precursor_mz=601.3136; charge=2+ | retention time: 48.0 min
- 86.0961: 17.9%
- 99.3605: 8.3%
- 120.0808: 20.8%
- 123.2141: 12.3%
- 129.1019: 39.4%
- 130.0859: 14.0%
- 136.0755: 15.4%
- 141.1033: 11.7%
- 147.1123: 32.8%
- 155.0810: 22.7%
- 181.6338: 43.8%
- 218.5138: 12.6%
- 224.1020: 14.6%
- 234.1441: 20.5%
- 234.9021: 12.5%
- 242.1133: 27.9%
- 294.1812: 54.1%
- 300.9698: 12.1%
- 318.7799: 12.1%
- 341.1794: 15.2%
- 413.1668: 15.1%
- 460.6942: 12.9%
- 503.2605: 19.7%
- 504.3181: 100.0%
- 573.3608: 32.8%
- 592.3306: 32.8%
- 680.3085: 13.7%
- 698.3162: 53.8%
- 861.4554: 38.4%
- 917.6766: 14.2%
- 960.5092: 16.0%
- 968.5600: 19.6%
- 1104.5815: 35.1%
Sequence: PGSVNQDPIFK
Certainty: very strong, 99%
Not ruled out: none found
Modified residues: none
Molecular formula: C54H84N14O17
Calculated mass: 1200.6139 Da
Error: -1.0 ppm
Explained intensity: 63%
Bond coverage: 7 of 10
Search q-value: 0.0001
Observed mass: 1200.613 Da
Cleavage: one end was not made by the enzyme
Order not fixed by the main ion series: N5-D7, P8-I9
Matched peaks:
  86.10 imm. L/I
  120.08 imm. F
  129.10 y1-H2O
  130.09 y1-NH3
  147.11 y1
  155.08 b2
  224.10 b3-H2O
  242.11 b3
  294.18 y2
  341.18 b4
  504.32 y4
  680.31 b7-H2O
  698.32 b7
  861.46 y7
  960.51 y8
  1104.58 y10

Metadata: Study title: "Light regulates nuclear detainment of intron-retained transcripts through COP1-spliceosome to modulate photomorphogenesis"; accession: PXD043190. The sample comes from Arabidopsis thaliana. Sample details: genotype: DCS1 overexpression (YFP tag); treatment: immunoprecipitation bait DCS1 (YFP tag). Proteins were proteolysed with trypsin. Tandem mass spectra were obtained on Orbitrap Fusion by means of HCD fragmentation.